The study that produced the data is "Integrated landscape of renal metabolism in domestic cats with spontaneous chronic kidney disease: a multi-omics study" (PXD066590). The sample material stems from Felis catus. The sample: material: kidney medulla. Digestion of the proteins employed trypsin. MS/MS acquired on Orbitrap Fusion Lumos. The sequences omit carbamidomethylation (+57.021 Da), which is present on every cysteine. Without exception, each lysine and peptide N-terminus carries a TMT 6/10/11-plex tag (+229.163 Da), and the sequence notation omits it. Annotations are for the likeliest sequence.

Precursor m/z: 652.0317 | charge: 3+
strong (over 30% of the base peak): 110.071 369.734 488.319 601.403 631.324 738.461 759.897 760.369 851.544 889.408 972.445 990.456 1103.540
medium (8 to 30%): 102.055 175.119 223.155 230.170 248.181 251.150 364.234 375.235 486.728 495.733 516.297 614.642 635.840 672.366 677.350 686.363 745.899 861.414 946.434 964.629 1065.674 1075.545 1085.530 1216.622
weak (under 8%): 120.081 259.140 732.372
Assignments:
738.46  y6
601.40  y5
110.07  imm H
631.32  b5
990.46  b8
488.32  y4
851.54  y7
760.37  b6
889.41  b7
1103.54  b9
972.45  b8-H2O
369.73  y6²⁺
1216.62  b10
677.35  b11²⁺
964.63  y8
251.15  IH internal
223.16  IH-CO internal
516.30  b4
364.23  LIH internal
175.12  y1
102.06  imm E
1065.67  y9
375.24  y3
1075.55  a9
1085.53  b9-H2O
861.41  a7
230.17  tag ion
732.37  a6
259.14  y2-NH3
Top hit: GAGTDEETLIHIIVTR (almost certain, 99%)
PTMs: only the fixed ones | Chemical formula: C82[13C]4H145N22[15N]O28 | Monoisotopic mass: 1953.0734 Da | Mass error: -0.1 ppm | Cleavages seen: 11 of 15 | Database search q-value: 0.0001 | Protein's organism: Felis catus | Neutral mass: 1953.073 Da | Order taken from the database: G1-T4, V14-T15